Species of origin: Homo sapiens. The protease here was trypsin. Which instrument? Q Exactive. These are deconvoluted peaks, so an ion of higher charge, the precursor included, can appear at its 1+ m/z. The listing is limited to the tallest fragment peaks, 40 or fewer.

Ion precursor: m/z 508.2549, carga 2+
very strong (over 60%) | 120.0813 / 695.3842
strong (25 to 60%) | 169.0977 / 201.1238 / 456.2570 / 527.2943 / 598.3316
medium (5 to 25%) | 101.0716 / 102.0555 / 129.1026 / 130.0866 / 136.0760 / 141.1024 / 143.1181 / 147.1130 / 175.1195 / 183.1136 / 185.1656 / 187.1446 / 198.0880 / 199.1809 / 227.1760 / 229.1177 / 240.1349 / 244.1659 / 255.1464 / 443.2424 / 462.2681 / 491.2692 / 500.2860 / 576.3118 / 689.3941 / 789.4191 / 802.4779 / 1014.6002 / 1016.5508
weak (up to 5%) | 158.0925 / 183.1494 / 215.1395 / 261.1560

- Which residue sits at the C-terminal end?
  Arginine [R].

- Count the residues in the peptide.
  9 residues long.

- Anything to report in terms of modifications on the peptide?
  Yes, this peptide carries acetylation on the N-terminus.

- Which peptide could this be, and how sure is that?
  [Acetyl]-MFPAAPSPR - 0.99

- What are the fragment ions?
  imm(F)	120.0813
int PA-CO	141.1024
y1-NH3+	158.0925
int PA	169.0977
y1+	175.1195
int PAA	240.1349
y2-NH3+	255.1464
y4+	456.2570
y5+	527.2943
y6+	598.3316
y7+	695.3842

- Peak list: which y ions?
  y1, y4, y5, y6 and y7.

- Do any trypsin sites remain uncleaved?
  No, none.

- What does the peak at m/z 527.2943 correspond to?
  The peak at m/z 527.2943 belongs to y5+, i.e. the last 5 residues (APSPR), charge 1+.